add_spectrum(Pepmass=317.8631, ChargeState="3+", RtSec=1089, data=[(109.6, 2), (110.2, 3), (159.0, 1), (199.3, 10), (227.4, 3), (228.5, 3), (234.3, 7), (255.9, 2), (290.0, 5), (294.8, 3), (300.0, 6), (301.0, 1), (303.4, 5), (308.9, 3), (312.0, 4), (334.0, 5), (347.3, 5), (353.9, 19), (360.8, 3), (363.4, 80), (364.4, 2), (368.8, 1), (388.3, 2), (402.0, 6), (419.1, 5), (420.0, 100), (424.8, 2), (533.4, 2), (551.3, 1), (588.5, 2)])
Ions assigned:
  347.3 y3 +GDR
  363.4 y6^2+ +HLK
  420.0 y7^2+ +L
  227.4 b2 +IL
  303.4 b5^2+ +HLK
  199.3 a2
  110.2 imm(H)
Sequence: ILHLKGDR
Confidence: 0.98
Modifications: none
Formula: C42H74N14O11
Monoisotopic mass: 950.5661 Da
Precursor error: +1.4 ppm
Intensity explained: 71%
Precursor neutral mass: 950.567 Da
Stretches of unproven order: H3-K5, G6-R8

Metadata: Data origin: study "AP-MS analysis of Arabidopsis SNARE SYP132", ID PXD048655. The biological material was derived from Arabidopsis thaliana. Conditions of this sample: material: plasma membrane fraction, GFP-trap co-immunoprecipitate. Digestion protease: trypsin. MS/MS on LTQ Orbitrap Elite, fragmentation by CID. MS2 resolution: low (0.5 m/z tolerance).